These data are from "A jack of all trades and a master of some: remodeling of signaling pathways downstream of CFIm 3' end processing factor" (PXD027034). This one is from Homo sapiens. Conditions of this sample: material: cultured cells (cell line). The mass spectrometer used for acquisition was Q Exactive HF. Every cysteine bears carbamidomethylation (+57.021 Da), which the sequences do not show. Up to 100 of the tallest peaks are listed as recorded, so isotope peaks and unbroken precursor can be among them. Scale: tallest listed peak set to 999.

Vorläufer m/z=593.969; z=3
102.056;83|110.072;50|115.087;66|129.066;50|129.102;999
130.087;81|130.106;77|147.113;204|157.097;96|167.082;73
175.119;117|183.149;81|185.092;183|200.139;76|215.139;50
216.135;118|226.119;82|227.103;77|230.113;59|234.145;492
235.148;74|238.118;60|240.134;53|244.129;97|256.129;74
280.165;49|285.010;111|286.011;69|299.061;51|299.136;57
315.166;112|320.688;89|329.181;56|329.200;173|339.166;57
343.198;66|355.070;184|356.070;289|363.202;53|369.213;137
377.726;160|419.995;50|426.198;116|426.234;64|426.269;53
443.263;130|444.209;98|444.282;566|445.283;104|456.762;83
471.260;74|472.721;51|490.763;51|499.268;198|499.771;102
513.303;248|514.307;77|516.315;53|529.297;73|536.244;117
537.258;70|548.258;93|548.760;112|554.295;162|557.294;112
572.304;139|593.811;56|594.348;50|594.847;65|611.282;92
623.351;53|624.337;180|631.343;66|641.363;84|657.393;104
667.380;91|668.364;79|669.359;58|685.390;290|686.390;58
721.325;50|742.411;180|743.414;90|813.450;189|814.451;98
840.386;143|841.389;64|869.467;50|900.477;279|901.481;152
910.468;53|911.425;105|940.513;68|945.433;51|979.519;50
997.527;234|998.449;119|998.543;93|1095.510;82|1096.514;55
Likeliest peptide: KDAKEIPSATQS[Phospho]PISK
Match confidence: confident
Not ruled out: nothing close
PTMs: phosphorylation on S12; Theoretical neutral mass: 1778.8815 Da; Intensity explained: 72%; Protein: Myb-binding protein 1A (MYBBP1A, Q9BQG0); Species: Homo sapiens; Observed mass: 1778.885 Da; Order not shown by the fragments: K1-D2, T10-Q11, P13-I14
Interpreted peaks: 102.056: imm. E | 129.102: y1-H2O | 130.087: y1-NH3 | 130.106: y1-H2O 13C | 147.113: y1 | 157.097: internal PS-CO | 167.082: internal PS-H2O | 185.092: internal PS | 200.139: internal AK | 216.135: a2 | 226.119: b2-H2O | 227.103: b2-NH3 | 230.113: internal TQ | 234.145: y2 | 235.148: y2 13C | 238.118: internal PSA-H2O | 244.129: b2 | 256.129: internal PSA | 315.166: b3 | 329.181: internal AKE | 343.198: b6^2 | 369.213: internal IPSA | 426.234: b4-NH3 | 426.269: y4-H2O | 443.263: b4 | 444.209: internal DAKE | 444.282: y4 | 445.283: y4 13C | 499.268: y10-H3PO4^2 | 499.771: y10-H3PO4^2 13C | 513.303: y5-H3PO4 | 514.307: y5-H3PO4 13C | 548.258: y10^2 | 548.760: y10^2 13C | 554.295: b5-H2O | 572.304: b5 | 611.282: y5 | 641.363: y6-H3PO4 | 657.393: a6 | 667.380: b6-H2O | 668.364: b6-NH3 | 669.359: b6-NH3 13C | 685.390: b6 | 686.390: b6 13C | 721.325: y6-H2O | 742.411: y7-H3PO4 | 743.414: y7-H3PO4 13C | 813.450: y8-H3PO4 | 814.451: y8-H3PO4 13C | 840.386: y7 | 841.389: y7 13C | 869.467: b8 | 900.477: y9-H3PO4 | 901.481: y9-H3PO4 13C | 911.425: y8 | 940.513: b9 | 997.527: y10-H3PO4 | 998.449: y9 | 998.543: y10-H3PO4 13C | 1095.510: y10 | 1096.514: y10 13C